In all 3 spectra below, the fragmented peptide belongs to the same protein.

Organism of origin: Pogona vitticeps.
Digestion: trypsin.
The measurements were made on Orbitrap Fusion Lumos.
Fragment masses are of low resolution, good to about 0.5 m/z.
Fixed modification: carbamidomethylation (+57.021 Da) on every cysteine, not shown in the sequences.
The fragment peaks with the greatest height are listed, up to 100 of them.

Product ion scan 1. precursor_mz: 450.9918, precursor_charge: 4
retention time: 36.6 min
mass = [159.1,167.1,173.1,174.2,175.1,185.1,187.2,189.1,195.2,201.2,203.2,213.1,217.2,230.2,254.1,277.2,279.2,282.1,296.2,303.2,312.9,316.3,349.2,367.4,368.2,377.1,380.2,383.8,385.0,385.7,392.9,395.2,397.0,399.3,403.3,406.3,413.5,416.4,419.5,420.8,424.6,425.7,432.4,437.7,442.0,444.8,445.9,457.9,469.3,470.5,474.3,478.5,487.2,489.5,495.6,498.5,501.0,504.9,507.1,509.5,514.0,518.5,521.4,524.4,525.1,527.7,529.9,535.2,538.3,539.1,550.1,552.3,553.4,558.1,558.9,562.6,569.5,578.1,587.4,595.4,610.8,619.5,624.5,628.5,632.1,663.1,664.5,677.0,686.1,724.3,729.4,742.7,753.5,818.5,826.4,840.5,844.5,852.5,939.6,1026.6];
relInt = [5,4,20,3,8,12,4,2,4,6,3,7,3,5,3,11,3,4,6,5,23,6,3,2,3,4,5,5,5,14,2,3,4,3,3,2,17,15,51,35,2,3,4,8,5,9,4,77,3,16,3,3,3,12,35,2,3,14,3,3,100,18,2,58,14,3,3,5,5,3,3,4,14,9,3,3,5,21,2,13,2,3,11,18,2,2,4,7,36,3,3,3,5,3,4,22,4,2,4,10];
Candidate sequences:
* ETSLDTKSVSEAHLKR (99%)
Peaks accounted for: 175.1 = y1 | 203.2 = a2 | 277.2 = y4²⁺ | 303.2 = y2 | 312.9 = y5²⁺ | 385.7 = y10³⁺ | 416.4 = y3 | 419.5 = y11³⁺ | 420.8 = y7²⁺ | 457.9 = y12³⁺ | 470.5 = y8²⁺ | 495.6 = y13³⁺ | 504.9 = y9-H2O²⁺ | 514.0 = y9²⁺ | 524.4 = y14³⁺ | 525.1 = b10²⁺ | 553.4 = y4 | 558.1 = y15³⁺ | 578.1 = y10²⁺ | 624.5 = y5 | 628.5 = y11²⁺ | 686.1 = y12²⁺ | 753.5 = y6 | 840.5 = y7 | 939.6 = y8 | 1026.6 = y9

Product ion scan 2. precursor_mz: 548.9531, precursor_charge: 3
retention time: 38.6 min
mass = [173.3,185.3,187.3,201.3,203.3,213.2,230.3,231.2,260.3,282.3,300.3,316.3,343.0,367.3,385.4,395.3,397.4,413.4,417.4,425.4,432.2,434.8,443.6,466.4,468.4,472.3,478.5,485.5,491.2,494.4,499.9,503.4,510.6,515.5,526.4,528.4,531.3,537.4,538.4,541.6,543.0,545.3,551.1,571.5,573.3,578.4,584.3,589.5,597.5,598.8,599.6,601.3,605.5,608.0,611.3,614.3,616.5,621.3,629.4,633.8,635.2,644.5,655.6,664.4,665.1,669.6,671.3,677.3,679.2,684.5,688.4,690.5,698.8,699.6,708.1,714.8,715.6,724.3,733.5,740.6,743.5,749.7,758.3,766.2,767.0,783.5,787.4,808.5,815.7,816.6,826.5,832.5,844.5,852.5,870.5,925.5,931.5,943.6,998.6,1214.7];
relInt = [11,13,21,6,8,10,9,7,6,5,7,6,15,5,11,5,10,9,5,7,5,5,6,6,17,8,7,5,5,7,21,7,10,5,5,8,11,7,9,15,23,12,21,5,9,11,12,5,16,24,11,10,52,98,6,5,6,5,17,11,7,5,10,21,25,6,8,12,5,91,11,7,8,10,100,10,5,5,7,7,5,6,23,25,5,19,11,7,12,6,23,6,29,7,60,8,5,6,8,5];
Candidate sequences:
* ETSLDTKSVSEAHLK (99%)
Peaks accounted for: 203.3 = a2 | 213.2 = b2-H2O | 260.3 = y2 | 343.0 = y6²⁺ | 397.4 = y3 | 468.4 = y4 | 472.3 = b9-H2O²⁺ or y13³⁺ | 499.9 = y9²⁺ | 528.4 = b5-H2O | 543.0 = precursor-H2O³⁺ | 589.5 = b11²⁺ | 597.5 = y5 | 608.0 = y11²⁺ | 629.4 = b6-H2O | 655.6 = y12-H2O²⁺ | 664.4 = y12²⁺ | 684.5 = y6 | 708.1 = y13²⁺ | 783.5 = y7 | 844.5 = b8-H2O | 852.5 = y8-H2O | 870.5 = y8 | 943.6 = b9-H2O | 998.6 = y9 | 1214.7 = y11

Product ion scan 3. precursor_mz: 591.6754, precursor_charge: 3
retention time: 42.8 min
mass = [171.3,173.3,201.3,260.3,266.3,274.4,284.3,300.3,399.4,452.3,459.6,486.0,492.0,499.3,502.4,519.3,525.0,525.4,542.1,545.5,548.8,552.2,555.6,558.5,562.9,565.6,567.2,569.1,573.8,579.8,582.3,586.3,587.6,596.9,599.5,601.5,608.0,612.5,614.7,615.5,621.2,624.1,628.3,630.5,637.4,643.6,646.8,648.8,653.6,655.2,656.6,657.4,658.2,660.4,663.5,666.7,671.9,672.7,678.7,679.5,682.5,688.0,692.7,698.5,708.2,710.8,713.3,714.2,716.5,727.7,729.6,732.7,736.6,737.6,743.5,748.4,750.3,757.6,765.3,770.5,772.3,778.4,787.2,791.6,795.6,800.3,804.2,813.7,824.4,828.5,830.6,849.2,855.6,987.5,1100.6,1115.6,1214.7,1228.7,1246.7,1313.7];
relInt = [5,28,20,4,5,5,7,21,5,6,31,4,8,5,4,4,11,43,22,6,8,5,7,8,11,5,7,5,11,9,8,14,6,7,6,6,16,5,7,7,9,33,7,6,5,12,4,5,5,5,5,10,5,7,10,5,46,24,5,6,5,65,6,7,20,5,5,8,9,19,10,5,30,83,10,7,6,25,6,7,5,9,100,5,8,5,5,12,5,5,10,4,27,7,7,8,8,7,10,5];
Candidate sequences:
* SIVVKTVETRDGEVIK (99%)
Peaks accounted for: 173.3 = a2 | 201.3 = b2 | 260.3 = y2 | 300.3 = b3 | 399.4 = b4 | 459.6 = y8²⁺ | 525.4 = y14³⁺ | 545.5 = y5 | 562.9 = y15³⁺ | 573.8 = y10²⁺ | 624.1 = y11²⁺ | 643.6 = b12²⁺ | 660.4 = y6 | 688.0 = y12²⁺ | 708.2 = b13²⁺ | 727.7 = b7 | 737.6 = y13²⁺ | 757.6 = b14²⁺ | 787.2 = y14²⁺ | 1246.7 = y11

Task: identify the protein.
Glial fibrillary acidic protein (GFAP, A0A6J0U1G0).

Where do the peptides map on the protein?
ETSLDTKSVSEAHLK (405-419), ETSLDTKSVSEAHLKR (405-420), SIVVKTVETRDGEVIK (421-436).

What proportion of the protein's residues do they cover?
32 of 446 residues covered (7%).